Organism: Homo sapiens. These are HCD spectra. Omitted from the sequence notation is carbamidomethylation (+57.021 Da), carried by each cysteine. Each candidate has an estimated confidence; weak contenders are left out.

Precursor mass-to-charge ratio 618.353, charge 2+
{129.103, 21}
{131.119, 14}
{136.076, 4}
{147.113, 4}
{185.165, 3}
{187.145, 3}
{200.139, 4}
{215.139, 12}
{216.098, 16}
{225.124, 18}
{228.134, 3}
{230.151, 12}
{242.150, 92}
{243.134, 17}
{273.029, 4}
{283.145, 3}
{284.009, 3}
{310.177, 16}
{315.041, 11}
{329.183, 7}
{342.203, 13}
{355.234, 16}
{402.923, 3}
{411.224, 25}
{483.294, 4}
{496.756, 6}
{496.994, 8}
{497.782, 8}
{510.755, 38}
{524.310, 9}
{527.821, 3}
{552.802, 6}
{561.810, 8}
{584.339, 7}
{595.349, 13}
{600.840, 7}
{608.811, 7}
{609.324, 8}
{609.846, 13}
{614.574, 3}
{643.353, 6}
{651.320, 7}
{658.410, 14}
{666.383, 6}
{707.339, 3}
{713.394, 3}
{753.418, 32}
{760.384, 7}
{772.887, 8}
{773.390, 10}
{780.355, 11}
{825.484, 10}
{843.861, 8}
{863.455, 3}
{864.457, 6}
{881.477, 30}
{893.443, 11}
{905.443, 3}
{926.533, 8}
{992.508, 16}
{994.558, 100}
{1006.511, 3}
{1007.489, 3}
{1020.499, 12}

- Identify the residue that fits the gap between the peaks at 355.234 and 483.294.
  Difference 128.060, in line with glutamine (Q) (residue mass 128.059).

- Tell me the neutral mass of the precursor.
  Neutral mass = 2 × (m/z − 1.00728) = 1234.691 Da.

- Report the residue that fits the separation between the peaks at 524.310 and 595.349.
  Observed 71.039, residue mass 71.037, matched to alanine (A).

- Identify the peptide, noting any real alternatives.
  LQLQSAAITKY (almost certain, 99%)

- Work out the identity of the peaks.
  * 136.076 = imm(Y)
* 187.145 = internal IT-CO
* 215.139 = internal IT
* 216.098 = internal QS
* 225.124 = b(2)-NH3+
* 230.151 = internal TK
* 242.150 = b(2)+
* 310.177 = y(2)+
* 329.183 = internal LQS
* 355.234 = b(3)+
* 411.224 = y(3)+
* 483.294 = b(4)+
* 497.782 = y(9)++
* 524.310 = y(4)+
* 527.821 = b(10)++
* 552.802 = y(10)-H2O++
* 561.810 = y(10)++
* 595.349 = y(5)+
* 609.846 = precursor-NH3++
* 666.383 = y(6)+
* 753.418 = y(7)+
* 825.484 = b(8)+
* 881.477 = y(8)+
* 926.533 = b(9)+
* 994.558 = y(9)+